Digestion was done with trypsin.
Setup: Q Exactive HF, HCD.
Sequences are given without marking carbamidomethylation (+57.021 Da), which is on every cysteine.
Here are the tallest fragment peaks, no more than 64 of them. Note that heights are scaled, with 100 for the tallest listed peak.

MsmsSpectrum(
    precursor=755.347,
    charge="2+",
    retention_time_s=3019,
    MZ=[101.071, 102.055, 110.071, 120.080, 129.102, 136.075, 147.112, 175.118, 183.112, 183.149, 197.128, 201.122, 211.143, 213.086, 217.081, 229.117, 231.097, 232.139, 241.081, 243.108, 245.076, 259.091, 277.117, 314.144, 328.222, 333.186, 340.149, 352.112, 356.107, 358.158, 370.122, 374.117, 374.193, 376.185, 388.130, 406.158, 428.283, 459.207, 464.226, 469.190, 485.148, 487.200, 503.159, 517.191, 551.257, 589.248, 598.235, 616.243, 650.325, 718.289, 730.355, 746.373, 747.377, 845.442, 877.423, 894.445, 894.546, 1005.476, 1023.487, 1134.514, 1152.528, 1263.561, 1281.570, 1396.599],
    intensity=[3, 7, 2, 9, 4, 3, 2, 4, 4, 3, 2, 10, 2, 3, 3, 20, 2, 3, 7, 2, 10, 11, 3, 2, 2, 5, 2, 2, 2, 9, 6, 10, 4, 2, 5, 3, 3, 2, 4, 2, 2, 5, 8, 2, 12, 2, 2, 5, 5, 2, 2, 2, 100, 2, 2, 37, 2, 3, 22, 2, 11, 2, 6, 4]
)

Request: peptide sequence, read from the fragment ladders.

The precursor has m/z 755.347 and charge 2+, which gives a neutral mass of 1508.679 Da.

Starting from water plus a proton (19.018), the y series reads from the C-terminus:
y1 175.118: +156.100 = R
y2 232.139: +57.021 = G
y3 333.186: +101.047 = T
y4 464.226: +131.040 = M
y5 551.257: +87.031 = S
y6 650.325: +99.068 = V
y7 747.377: +97.052 = P
y8 894.445: +147.068 = F
y9 1023.487: +129.042 = E
y10 1152.528: +129.041 = E
y11 1281.570: +129.042 = E
y12 1396.599: +115.029 = D
Intact peptide (MH+) less the final y ion: 113.09 = L/I

With a proton (1.007) as the starting point, the b ladder from the N-terminus reads:
b2 229.117: +228.110 = a gap, perhaps D + L/I, or E + V, or M + P
b3 358.158: +129.041 = E
b4 487.200: +129.042 = E
b5 616.243: +129.043 = E

The spectrum matches LDEEEFPVSMTGR, whose calculated mass is 1508.682 Da. Note that the steps do not separate L from I.

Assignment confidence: 0.99
Ion assignments: 102.055: Imm-E; 120.080: Imm-F; 175.118: y1; 197.128: internal-PV; 201.122: a2; 217.081: internal-DE-28; 229.117: b2; 231.097: internal-EE-28; 232.139: y2; 241.081: internal-EE-18; 245.076: internal-DE; 259.091: internal-EE; 277.117: internal-EF; 333.186: y3; 340.149: b3-18; 356.107: internal-DEE-18; 358.158: b3; 370.122: internal-EEE-18; 374.117: internal-DEE; 374.193: y7^2; 388.130: internal-EEE; 406.158: internal-EEF; 459.207: a4; 464.226: y4; 469.190: b4-18; 487.200: b4; 503.159: internal-DEEE; 551.257: y5; 598.235: b5-18; 616.243: b5; 650.325: y6; 730.355: y7-17; 747.377: y7; 877.423: y8-17; 894.445: y8; 1005.476: y9-18; 1023.487: y9; 1134.514: y10-18; 1152.528: y10; 1263.561: y11-18; 1281.570: y11; 1396.599: y12